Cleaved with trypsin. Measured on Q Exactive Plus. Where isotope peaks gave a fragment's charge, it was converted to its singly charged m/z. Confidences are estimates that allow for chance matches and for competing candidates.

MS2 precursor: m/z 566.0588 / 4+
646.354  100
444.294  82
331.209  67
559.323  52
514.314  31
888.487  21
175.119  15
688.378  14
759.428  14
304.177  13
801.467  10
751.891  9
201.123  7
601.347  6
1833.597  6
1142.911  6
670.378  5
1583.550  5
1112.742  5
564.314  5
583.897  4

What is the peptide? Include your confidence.
RFPLSSLSKEVEELSDLGVR
Assignment confidence: near certain, 99%

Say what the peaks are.
175.119 y1 +R, 331.209 y3 +GV, 444.294 y4 +L, 559.323 y5 +D, 646.354 y6 +S, 759.428 y7 +L, 304.177 b2 +RF, 514.314 b4 +PL, 601.347 b5 +S, 688.378 b6 +S, 801.467 b7 +L, 888.487 b8 +S, 751.891 b13^2, 564.314 b10-H2O^2, 201.123 internal LS

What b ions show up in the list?
b2, b4, b5, b6, b7, b8 and b13.

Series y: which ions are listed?
y1, y3, y4, y5, y6 and y7.

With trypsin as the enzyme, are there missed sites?
After R1 and K9; 2 in total.